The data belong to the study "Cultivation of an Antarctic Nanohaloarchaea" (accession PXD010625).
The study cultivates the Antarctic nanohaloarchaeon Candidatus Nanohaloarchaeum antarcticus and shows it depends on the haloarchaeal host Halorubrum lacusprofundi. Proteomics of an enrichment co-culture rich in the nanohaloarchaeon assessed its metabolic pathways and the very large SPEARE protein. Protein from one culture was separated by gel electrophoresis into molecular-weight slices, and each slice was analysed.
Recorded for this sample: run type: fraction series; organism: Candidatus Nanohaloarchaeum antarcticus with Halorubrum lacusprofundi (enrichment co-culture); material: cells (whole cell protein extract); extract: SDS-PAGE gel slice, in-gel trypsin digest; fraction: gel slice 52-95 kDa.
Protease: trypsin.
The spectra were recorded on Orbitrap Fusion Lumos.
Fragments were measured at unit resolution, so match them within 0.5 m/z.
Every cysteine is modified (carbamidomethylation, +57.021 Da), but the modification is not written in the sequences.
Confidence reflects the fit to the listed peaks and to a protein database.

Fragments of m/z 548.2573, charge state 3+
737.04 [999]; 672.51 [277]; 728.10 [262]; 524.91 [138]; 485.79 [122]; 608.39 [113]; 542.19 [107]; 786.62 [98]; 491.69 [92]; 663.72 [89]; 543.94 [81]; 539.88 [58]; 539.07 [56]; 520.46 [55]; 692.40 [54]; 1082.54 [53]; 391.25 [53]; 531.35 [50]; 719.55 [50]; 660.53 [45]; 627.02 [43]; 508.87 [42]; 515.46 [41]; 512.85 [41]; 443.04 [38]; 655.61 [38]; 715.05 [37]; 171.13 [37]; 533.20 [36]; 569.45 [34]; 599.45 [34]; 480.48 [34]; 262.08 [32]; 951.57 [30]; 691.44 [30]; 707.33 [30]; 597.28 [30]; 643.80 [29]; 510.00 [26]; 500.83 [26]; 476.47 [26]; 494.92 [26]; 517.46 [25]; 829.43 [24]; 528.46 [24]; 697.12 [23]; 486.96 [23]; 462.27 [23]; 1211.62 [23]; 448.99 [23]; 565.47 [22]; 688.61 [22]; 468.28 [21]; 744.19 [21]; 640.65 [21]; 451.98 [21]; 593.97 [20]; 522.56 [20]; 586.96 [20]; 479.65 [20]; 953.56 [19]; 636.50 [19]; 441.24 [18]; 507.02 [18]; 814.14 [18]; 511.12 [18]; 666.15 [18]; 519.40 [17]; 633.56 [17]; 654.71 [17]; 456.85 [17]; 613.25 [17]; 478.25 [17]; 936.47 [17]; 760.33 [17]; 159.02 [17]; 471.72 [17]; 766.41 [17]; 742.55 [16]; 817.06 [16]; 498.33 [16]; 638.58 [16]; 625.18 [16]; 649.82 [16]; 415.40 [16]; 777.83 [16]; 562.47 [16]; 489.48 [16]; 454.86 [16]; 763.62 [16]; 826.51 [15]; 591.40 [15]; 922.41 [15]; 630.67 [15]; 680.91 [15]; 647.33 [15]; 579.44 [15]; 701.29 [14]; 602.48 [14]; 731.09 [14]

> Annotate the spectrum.
y2 +SR: 262.08
y3 +E: 391.25
y5 +WD: 692.40
y6 +H: 829.43
y8^2 +TR: 543.94
y9^2 +E: 608.39
y10^2 +Q: 672.51
y11^2 +E: 737.04
y11^3: 491.69
y12^2 +V: 786.62
y12^3: 524.91
b2 +AV: 171.13
b8: 951.57
b8^2: 476.47
b9^2 +W: 569.45
b10^2 +D: 627.02
b11^2 +E: 691.44
y11-18^2: 728.10
y11-18^3: 485.79
y10-18^2 or y10-17^2: 663.72
precursor-18^3: 542.19

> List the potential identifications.
1) AVEQETRHWDESR: 99%